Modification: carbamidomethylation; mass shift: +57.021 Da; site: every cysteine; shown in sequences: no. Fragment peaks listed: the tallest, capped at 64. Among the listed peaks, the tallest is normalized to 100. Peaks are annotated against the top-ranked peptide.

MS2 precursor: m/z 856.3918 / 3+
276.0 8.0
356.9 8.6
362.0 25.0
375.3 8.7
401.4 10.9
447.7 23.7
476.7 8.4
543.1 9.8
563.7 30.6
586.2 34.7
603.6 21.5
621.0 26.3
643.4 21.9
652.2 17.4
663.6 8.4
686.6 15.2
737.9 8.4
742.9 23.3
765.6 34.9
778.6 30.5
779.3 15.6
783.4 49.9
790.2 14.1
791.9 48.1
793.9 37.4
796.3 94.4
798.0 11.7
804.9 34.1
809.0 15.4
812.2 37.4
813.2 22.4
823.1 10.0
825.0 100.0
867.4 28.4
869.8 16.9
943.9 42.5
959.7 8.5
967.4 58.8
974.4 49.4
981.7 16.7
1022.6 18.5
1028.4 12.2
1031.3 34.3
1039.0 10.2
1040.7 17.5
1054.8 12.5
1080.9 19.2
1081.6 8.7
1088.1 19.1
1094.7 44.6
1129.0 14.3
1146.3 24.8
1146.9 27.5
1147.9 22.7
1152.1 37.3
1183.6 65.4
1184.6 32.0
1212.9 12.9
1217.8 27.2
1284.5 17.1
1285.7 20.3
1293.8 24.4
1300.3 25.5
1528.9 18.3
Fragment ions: 276.0 [y2 +EK], 375.3 [y3 +V], 981.7 [y8], 779.3 [b7], 1284.5 [b12], 1528.9 [b14 +ML], 974.4 [b18^2], 1031.3 [b19^2 +N], 1146.3 [b21^2 +MV]
Plausible peptides:
- IM[Oxidation]QSSSEVGYDAMLGDFVNMVEK picked at isotope +1, probability 15%
- IM[Oxidation]QSSSEVGYDAMLGDFVN[Deamidated]MVEK, probability 10%
- IM[Oxidation]Q[Deamidated]SSSEVGYDAMLGDFVNMVEK, probability 5%
- other, probability 70%

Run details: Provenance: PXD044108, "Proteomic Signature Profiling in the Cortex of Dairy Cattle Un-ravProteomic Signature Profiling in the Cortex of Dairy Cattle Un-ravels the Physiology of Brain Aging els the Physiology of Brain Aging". organism=Bos taurus. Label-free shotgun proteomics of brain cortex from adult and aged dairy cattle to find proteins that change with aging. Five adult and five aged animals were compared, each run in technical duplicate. Sample details: material: brain cortex; health: healthy; treatment: aged (16-24 years). Cleavage enzyme: trypsin. The instrument was LTQ Orbitrap, and the fragmentation method was CID. Fragment m/z values are accurate only to about 0.5.